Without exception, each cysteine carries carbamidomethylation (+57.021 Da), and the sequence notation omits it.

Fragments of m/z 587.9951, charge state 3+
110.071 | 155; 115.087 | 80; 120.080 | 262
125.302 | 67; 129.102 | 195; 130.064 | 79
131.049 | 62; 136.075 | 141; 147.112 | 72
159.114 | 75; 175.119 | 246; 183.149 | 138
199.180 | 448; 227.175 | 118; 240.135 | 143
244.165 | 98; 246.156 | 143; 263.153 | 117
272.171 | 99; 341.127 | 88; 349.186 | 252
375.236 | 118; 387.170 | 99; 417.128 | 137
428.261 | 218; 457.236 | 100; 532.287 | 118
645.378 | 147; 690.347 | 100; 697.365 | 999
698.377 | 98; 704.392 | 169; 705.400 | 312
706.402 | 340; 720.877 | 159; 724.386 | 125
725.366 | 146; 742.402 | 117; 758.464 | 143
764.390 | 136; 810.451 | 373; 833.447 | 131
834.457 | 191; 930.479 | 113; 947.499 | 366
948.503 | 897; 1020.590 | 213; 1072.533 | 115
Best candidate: QKVPAAM[+15.9949]PLLPGDGVPR
Match confidence: fairly confident
Chemical formula: C78H132N22O22S | Calculated monoisotopic mass: 1760.9607 Da | Error: +1.6 ppm | Bond coverage: 6 of 16 | Protein's organism: Toxoplasma gondii
Assignments: y1 (175.12) | y2 (272.17) | y4 (428.26) | y7 (697.37) | y7 2+ (349.19) | y8 (810.45) | y10 (1020.59) | b7 (742.40) | b2-NH3 (240.14) | b2-H2O 2+ (120.08) | b7-H2O (724.39) | b7-NH3 (725.37) | int(PAAM[+15.9949]) (387.17)

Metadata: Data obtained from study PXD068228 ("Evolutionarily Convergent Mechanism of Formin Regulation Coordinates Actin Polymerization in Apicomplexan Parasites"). In terms of species, the sample is from Toxoplasma gondii ME49. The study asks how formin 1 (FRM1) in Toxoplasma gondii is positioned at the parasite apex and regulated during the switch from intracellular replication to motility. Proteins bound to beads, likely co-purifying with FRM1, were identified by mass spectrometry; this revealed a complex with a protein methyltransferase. The sample: strain: ME49; extract: in-gel tryptic digest. Protease: trypsin. The experiment used Orbitrap Eclipse as its mass spectrometer.